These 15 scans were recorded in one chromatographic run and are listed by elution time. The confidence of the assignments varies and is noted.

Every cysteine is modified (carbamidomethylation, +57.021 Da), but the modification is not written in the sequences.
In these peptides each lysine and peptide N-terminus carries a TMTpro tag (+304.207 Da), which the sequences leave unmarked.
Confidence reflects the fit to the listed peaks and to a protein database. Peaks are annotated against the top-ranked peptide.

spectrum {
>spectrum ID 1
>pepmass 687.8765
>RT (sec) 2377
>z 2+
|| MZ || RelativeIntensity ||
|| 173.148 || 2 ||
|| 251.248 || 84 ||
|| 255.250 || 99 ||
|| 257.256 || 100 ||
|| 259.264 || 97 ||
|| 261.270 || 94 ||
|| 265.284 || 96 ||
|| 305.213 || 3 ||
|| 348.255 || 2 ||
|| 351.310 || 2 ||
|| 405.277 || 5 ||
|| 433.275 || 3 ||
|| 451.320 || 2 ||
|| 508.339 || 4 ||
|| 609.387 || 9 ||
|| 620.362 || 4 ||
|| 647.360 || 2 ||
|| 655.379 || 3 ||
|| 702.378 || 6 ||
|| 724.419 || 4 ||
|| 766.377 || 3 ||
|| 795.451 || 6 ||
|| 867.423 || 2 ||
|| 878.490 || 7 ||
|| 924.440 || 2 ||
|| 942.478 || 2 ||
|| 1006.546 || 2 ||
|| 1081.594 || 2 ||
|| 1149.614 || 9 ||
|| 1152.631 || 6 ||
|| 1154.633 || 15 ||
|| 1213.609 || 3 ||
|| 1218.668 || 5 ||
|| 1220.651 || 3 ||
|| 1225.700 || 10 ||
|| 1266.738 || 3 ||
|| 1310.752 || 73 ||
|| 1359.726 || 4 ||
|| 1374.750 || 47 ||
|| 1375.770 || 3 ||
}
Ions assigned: whole tag = 305.213, a1 = 405.277, b1 = 433.275, y1 = 451.320, y2 = 508.339, y3 = 609.387, b4-CH4SO = 702.378, y4 = 724.419, b4 = 766.377, y5 = 795.451, b5 = 867.423, y6-CH4SO = 878.490, b6 = 924.440, y6 = 942.478, prec = 1374.750
What it could be: {"QM(ox)ADTGK": "probable"}
Calculated monoisotopic mass: 1373.7470 Da
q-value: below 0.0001

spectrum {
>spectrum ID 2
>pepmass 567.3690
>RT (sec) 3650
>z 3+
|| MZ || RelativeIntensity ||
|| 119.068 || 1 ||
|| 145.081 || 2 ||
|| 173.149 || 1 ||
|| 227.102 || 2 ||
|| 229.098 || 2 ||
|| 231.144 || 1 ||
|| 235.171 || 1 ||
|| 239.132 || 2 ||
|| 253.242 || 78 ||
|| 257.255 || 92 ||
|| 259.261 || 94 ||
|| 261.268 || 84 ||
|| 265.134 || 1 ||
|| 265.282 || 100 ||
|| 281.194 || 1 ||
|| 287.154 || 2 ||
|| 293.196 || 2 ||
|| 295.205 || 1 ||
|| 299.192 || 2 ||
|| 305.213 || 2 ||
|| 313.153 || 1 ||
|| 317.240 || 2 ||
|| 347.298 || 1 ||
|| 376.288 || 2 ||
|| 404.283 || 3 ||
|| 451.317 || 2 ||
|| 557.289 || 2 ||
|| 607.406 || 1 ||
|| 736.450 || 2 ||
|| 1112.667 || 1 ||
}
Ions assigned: whole tag = 305.213, a1 = 376.288, b1 = 404.283, y1 = 451.317, y3 = 607.406, y4 = 736.450
What it could be: {"VKQEGVK": "probable"}
Calculated monoisotopic mass: 1699.0814 Da
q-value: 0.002

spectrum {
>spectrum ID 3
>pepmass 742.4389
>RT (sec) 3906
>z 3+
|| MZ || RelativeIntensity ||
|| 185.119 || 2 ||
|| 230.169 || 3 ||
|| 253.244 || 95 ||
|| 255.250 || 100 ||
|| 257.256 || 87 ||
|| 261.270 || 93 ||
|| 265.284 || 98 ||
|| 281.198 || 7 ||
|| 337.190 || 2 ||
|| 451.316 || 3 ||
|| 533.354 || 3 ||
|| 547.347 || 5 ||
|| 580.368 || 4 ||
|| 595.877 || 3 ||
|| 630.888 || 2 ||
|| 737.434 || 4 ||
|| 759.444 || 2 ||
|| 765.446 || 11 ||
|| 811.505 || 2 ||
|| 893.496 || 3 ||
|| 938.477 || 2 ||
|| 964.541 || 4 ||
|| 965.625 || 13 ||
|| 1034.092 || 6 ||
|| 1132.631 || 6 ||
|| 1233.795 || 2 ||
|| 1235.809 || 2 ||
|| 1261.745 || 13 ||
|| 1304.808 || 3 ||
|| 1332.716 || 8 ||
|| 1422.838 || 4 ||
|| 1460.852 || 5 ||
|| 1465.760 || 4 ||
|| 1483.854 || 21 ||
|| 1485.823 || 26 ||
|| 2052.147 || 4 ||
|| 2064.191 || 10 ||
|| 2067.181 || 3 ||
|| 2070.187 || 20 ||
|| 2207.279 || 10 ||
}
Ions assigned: y1 = 451.316, b4++ = 547.347, y2 = 580.368, b5++ = 595.877, b9++ = 759.444, y4 = 765.446, y5 = 893.496, y6 = 964.541, b3 = 965.625, y8 = 1132.631, b8 = 1460.852
What it could be: {"KLDQPAAQGQEK": "probable"}
Calculated monoisotopic mass: 2224.2997 Da
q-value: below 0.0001

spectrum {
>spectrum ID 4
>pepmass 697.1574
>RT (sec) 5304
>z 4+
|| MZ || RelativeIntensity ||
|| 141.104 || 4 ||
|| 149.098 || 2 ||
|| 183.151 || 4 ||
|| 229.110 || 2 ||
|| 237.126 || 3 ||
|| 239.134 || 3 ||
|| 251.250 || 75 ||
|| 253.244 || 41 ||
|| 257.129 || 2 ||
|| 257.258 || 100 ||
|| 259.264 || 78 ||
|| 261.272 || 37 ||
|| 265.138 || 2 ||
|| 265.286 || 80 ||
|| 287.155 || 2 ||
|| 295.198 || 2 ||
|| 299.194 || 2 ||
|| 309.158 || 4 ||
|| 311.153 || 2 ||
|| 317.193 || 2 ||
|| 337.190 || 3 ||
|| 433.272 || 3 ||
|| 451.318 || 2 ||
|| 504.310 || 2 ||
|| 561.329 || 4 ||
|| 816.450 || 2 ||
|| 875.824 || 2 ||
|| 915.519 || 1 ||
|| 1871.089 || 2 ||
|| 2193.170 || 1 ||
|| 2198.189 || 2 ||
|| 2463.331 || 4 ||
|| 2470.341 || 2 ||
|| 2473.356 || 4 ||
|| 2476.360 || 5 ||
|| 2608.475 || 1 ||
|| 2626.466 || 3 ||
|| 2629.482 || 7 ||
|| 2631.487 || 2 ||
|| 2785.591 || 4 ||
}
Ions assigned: b1 = 433.272, y1 = 451.318, b2 = 504.310, b3 = 561.329, b6 = 816.450, b7 = 915.519, y10 = 1871.089, prec = 2785.591
What it could be: {"QAGPASVPLRSEEEFKK": "probable"}
Calculated monoisotopic mass: 2784.5956 Da
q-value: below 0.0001

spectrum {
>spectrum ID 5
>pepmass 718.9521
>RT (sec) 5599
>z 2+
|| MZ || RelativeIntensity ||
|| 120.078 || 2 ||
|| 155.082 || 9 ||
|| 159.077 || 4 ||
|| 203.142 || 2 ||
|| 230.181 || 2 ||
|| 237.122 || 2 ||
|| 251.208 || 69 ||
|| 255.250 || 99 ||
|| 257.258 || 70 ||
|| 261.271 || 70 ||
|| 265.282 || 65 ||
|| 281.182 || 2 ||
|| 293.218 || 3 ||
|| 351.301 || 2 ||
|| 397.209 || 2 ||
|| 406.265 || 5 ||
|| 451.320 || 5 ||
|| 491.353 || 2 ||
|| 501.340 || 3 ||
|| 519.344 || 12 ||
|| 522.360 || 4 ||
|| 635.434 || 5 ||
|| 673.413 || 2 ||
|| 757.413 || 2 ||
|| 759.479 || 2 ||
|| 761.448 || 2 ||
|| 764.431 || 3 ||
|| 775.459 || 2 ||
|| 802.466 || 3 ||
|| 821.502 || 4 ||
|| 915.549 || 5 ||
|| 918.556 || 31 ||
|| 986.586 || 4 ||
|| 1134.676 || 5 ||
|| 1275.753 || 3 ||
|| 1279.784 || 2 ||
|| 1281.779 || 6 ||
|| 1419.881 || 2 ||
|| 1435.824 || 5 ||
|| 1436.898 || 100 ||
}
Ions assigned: b1 = 406.265, y1 = 451.320, a2 = 491.353, b2-H2O = 501.340, b2 = 519.344, y2 = 522.360, y3 = 635.434, b4 = 673.413, b5 = 802.466, y5 = 821.502, b6 = 915.549, y6 = 918.556, b7 = 986.586, prec = 1436.898
What it could be: {"TLPGELAK": "probable"}
Calculated monoisotopic mass: 1435.8896 Da
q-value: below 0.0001

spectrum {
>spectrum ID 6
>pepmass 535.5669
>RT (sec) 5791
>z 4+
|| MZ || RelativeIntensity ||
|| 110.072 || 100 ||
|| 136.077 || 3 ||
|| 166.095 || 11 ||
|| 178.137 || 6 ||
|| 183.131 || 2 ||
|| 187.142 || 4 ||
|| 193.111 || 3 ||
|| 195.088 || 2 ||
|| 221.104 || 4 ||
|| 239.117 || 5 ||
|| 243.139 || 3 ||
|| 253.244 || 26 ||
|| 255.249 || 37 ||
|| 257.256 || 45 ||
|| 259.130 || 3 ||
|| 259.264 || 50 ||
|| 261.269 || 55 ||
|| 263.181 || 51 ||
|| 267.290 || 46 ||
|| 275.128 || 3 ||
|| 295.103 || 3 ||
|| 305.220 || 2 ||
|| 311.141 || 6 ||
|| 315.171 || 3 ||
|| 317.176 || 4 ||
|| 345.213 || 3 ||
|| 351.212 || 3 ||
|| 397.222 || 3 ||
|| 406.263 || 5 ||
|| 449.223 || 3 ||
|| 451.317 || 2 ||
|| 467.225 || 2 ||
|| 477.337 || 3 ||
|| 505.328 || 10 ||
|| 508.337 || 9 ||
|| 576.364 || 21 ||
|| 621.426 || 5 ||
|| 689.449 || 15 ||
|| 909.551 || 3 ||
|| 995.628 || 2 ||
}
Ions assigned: imm. H = 110.072, b1 = 406.263, y1 = 451.317, internal-HTLD = 467.225, a2 = 477.337, b2 = 505.328, y2 = 508.337, b3 = 576.364, y3 = 621.426, b4 = 689.449, b6-H2O = 909.551
What it could be: {"TVAIHTLDPEHLGK": "secure"}
Calculated monoisotopic mass: 2138.2345 Da
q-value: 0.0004

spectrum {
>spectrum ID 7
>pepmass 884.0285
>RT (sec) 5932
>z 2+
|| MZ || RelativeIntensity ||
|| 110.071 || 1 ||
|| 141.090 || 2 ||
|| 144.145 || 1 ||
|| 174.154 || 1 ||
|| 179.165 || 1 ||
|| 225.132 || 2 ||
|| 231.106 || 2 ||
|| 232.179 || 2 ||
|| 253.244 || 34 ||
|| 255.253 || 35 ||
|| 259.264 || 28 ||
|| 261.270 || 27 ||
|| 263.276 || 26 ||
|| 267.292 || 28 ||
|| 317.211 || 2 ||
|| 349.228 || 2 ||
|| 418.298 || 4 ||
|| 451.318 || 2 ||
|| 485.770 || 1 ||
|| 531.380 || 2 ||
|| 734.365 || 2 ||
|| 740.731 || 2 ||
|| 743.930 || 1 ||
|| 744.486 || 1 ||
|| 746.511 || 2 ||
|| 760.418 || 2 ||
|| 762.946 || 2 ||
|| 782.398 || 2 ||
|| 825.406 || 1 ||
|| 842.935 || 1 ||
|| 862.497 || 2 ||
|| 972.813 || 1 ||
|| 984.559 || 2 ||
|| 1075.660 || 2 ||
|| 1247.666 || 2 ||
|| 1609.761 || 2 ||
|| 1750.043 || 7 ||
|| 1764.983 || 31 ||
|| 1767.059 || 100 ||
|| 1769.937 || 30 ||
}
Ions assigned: b1 = 418.298, y1 = 451.318, b2 = 531.380, prec = 1767.059
What it could be: {"IILTEQANEK": "probable"}
Calculated monoisotopic mass: 1766.0435 Da
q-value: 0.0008

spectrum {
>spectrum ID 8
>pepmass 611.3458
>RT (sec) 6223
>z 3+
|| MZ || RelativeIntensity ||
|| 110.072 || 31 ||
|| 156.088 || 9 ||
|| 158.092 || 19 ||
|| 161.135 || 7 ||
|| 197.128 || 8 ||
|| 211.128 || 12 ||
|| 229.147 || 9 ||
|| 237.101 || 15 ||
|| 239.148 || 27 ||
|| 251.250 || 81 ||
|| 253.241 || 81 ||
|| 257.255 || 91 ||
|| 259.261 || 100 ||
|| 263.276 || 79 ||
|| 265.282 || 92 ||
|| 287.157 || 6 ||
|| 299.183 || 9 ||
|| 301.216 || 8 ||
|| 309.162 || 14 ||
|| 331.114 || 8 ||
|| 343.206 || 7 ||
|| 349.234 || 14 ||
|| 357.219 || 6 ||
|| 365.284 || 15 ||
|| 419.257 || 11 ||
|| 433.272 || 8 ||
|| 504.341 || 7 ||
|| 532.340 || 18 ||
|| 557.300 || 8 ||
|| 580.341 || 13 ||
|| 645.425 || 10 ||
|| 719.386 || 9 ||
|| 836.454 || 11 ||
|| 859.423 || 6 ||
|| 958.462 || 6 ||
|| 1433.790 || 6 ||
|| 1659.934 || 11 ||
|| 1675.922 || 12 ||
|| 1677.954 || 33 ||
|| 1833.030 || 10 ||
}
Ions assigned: y1-NH3 = 158.092, b1 = 419.257, a2 = 504.341, b2 = 532.340, b3 = 645.425, y7 = 859.423
What it could be: {"NILLTNEQLENAR": "probable"}
Calculated monoisotopic mass: 1831.0124 Da
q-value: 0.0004

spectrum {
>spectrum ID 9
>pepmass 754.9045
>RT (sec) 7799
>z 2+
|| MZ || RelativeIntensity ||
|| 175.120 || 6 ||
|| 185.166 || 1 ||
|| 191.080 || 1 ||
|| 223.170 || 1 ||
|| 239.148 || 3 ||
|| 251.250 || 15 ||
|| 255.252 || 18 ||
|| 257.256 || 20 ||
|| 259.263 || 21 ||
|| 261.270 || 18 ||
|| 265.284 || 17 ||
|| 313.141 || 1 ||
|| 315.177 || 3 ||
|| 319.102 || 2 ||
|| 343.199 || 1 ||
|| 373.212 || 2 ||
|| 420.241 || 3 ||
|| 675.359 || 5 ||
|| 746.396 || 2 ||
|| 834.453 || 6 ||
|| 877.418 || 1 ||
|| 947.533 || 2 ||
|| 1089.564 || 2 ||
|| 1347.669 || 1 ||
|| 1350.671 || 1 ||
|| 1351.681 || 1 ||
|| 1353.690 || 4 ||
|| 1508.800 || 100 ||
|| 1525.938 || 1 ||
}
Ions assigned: y1 = 175.120, b1 = 420.241, y5 = 675.359, prec-NH3++ = 746.396, b5 = 834.453, y7 = 877.418, b6 = 947.533, y9 = 1089.564, prec = 1508.800
What it could be: {"DVISDLLCNR": "probable"}
Calculated monoisotopic mass: 1507.7989 Da
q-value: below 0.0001

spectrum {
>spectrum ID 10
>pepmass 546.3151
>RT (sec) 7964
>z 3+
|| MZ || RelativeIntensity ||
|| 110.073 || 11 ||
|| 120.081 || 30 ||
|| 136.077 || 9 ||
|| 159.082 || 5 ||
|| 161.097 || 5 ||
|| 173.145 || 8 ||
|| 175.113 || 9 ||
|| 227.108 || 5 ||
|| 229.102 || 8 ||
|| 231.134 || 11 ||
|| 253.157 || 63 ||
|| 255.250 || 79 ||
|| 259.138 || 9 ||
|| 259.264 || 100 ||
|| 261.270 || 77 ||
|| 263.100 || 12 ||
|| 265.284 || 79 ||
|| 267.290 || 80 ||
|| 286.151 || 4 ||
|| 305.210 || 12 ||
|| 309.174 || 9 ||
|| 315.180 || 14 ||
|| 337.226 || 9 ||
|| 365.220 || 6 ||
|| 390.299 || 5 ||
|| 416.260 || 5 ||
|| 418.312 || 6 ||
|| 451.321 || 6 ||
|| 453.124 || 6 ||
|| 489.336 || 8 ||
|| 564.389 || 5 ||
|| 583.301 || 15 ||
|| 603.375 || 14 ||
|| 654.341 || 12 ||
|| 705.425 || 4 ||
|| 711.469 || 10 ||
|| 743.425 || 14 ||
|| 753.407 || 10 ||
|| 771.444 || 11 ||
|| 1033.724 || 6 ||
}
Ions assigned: imm. Y = 136.077, y3-NH3 = 286.151, y4 = 416.260, b2 = 583.301, b3 = 654.341, b4 = 753.407, y7 = 771.444
What it could be: {"DYAVILNQLGAR": "favoured"}

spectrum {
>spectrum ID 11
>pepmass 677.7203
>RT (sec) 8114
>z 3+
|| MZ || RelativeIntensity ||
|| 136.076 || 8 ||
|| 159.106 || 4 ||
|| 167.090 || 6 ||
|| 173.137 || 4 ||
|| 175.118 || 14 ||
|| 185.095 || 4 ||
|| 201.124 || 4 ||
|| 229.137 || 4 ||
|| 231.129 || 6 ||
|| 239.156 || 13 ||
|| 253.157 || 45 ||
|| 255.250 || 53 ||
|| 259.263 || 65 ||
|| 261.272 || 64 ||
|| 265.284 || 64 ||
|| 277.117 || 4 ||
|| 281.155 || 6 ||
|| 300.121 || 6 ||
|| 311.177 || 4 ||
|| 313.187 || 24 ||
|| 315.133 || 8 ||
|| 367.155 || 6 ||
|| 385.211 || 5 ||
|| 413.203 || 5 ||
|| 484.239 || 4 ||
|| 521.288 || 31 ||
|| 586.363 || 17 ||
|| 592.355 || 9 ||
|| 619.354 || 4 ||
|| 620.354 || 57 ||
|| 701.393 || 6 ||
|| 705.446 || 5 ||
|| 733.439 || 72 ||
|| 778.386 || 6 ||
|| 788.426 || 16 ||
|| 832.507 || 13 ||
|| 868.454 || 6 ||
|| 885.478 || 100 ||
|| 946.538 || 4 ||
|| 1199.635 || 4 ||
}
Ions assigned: y1 = 175.118, internal-SI = 201.124, internal-IPSD = 413.203, internal-PSDLA = 484.239, b2 = 521.288, y5 = 586.363, a3 = 592.355, b3 = 620.354, y6 = 701.393, a4 = 705.446, b4 = 733.439, y7 = 788.426, b5 = 832.507, y8-NH3 = 868.454, y8 = 885.478, b6 = 946.538, y11 = 1199.635
What it could be: {"TDVIVNSIPSDLALNR": "secure"}
Calculated monoisotopic mass: 2030.1333 Da
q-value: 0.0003

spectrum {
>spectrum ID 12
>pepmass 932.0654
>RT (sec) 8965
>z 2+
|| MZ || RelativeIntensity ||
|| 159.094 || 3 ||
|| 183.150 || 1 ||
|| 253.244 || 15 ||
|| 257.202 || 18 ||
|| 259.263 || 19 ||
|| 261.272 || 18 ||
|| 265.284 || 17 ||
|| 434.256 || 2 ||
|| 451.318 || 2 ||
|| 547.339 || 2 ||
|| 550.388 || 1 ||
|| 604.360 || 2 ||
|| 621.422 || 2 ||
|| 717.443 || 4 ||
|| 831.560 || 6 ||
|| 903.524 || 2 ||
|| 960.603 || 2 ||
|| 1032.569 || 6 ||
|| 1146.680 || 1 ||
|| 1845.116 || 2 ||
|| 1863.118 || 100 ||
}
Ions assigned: b1 = 434.256, y1 = 451.318, b2 = 547.339, y2 = 550.388, b3 = 604.360, y3 = 621.422, b4 = 717.443, y5 = 831.560, b5 = 903.524, y6 = 960.603, b6 = 1032.569, y7 = 1146.680, prec = 1863.118
What it could be: {"ELGIWEPLAVK": "secure"}
Calculated monoisotopic mass: 1862.1163 Da
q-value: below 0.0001

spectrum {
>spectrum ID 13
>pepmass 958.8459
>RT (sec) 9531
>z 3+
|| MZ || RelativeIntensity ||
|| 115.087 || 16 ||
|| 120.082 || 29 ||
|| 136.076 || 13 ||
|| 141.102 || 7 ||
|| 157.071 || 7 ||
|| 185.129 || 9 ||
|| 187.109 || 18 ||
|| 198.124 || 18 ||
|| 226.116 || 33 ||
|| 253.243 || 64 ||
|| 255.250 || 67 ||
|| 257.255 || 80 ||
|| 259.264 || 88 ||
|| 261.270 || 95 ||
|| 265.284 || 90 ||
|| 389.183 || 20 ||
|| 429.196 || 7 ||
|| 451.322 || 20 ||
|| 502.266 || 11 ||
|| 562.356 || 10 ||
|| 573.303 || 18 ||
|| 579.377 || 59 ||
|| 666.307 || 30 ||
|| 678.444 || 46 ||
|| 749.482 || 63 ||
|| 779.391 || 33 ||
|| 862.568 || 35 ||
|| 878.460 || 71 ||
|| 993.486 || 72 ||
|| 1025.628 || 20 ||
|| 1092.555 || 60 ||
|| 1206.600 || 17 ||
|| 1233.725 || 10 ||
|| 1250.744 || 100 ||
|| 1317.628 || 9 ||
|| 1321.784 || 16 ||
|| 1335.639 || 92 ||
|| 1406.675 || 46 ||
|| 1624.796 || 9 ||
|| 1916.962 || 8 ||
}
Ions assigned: imm. F = 120.082, imm. Y = 136.076, internal-LA = 185.129, internal-PQ-CO = 198.124, internal-PQ = 226.116, internal-PQY = 389.183, y1 = 451.322, internal-PQYL = 502.266, y2-NH3 = 562.356, internal-PQYLA = 573.303, y2 = 579.377, b3 = 666.307, y3 = 678.444, y4 = 749.482, b4 = 779.391, y5 = 862.568, b5 = 878.460, b6 = 993.486, y6 = 1025.628, b7 = 1092.555, b8 = 1206.600, y8 = 1250.744, b9-H2O = 1317.628, y9 = 1321.784, b9 = 1335.639, b10 = 1406.675
What it could be: {"DMDLVDVNEAFAPQYLAVQK": "secure"}
Calculated monoisotopic mass: 2873.5130 Da
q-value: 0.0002

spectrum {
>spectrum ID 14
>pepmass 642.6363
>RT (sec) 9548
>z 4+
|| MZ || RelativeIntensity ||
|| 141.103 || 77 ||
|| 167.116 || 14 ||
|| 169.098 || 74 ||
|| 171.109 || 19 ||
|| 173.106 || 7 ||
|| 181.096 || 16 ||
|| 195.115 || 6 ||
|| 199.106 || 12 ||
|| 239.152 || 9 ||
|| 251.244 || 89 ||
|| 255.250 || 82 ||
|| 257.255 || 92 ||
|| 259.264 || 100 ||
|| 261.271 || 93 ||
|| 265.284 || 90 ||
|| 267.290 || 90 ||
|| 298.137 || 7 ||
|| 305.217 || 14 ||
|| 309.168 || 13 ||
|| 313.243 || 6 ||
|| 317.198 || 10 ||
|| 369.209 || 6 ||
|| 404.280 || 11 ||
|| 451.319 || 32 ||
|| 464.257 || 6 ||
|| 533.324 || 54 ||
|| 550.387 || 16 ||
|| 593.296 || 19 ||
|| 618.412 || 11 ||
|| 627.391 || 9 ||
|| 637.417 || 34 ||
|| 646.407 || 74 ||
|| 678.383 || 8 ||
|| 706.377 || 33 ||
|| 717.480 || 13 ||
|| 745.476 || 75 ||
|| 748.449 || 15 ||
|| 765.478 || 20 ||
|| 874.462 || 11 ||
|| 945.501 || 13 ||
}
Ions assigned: internal-PAE = 298.137, b1 = 404.280, y1 = 451.319, b2 = 533.324, y2 = 550.387, a3 = 618.412, y3 = 637.417, b3 = 646.407, a4 = 717.480, b4 = 745.476, y4-NH3 = 748.449, y4 = 765.478
What it could be: {"VELVPPTPAEIPAAIQSVK": "probable"}
Calculated monoisotopic mass: 2566.5231 Da
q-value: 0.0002

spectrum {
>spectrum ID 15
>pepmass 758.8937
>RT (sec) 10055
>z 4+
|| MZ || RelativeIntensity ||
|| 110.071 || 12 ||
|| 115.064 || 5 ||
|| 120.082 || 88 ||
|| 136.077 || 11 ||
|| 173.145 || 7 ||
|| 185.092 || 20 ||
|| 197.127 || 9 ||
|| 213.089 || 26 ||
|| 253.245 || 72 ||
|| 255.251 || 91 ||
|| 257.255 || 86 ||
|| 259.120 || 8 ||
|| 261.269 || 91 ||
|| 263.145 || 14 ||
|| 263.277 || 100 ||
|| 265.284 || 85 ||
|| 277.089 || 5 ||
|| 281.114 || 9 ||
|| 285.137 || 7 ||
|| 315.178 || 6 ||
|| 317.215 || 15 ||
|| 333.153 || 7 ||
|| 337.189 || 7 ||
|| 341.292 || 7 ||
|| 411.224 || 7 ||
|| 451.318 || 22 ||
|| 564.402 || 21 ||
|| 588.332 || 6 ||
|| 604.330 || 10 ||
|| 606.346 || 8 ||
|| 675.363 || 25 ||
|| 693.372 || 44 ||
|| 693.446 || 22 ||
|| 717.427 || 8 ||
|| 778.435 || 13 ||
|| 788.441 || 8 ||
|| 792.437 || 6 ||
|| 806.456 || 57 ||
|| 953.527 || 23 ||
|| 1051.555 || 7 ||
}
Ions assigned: imm. F = 120.082, internal-PDVV = 411.224, y1 = 451.318, y2 = 564.402, b3-H2O = 588.332, b3 = 606.346, b4-H2O = 675.363, b4 = 693.372, y3 = 693.446, b5-H2O = 788.441, b5 = 806.456, b6 = 953.527
What it could be: {"DVSSLFPDVVNCMQTDNLELK": "probable"}
Calculated monoisotopic mass: 3031.5492 Da
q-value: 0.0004

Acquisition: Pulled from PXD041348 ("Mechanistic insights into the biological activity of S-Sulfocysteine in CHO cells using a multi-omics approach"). organism=Cricetulus griseus. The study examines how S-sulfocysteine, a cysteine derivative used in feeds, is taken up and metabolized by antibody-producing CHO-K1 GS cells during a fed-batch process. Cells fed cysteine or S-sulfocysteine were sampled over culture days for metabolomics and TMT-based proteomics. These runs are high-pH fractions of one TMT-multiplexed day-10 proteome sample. Conditions of this sample: run type: fraction series; strain: CHO-K1 GS; material: cells; extract: tryptic peptides, high pH reversed-phase fraction; fraction: fraction 3. The proteins underwent trypsin digestion. Which instrument? timsTOF Pro.